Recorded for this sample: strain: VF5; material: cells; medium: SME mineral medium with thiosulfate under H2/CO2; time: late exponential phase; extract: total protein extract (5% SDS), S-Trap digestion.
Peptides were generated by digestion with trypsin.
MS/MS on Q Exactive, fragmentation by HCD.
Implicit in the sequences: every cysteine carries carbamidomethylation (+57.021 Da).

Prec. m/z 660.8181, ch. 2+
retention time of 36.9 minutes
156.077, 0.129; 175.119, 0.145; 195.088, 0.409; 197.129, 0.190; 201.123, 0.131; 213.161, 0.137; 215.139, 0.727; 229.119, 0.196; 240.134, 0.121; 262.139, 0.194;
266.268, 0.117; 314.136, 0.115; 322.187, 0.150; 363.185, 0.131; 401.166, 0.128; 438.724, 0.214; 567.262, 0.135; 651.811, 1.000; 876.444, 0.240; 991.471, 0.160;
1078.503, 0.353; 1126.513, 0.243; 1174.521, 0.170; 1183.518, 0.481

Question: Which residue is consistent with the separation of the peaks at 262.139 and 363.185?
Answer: The spacing comes out at 101.046. That corresponds to threonine (T), residue mass 101.048.

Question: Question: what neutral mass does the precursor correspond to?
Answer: Neutral mass: 1319.622 Da; formula: (m/z − 1.00728) × 2.

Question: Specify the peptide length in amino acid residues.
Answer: 11 residues.

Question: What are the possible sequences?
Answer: EISDIRDETDK
Posterior probability: 0.99

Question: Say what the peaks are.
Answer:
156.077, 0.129 [?]; 175.119, 0.145 [?]; 195.088, 0.409 [?]; 197.129, 0.190 [?]; 201.123, 0.131 [int(IS)]; 213.161, 0.137 [?]; 215.139, 0.727 [a2]; 229.119, 0.196 [int(DI)]; 240.134, 0.121 [?]; 262.139, 0.194 [y2];
266.268, 0.117 [?]; 314.136, 0.115 [?]; 322.187, 0.150 [?]; 363.185, 0.131 [y3]; 401.166, 0.128 [?]; 438.724, 0.214 [y7 2+]; 567.262, 0.135 [?]; 651.811, 1.000 [prec-H2O 2+]; 876.444, 0.240 [y7]; 991.471, 0.160 [y8];
1078.503, 0.353 [y9]; 1126.513, 0.243 [?]; 1174.521, 0.170 [b10]; 1183.518, 0.481 [?]

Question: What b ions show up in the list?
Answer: b10.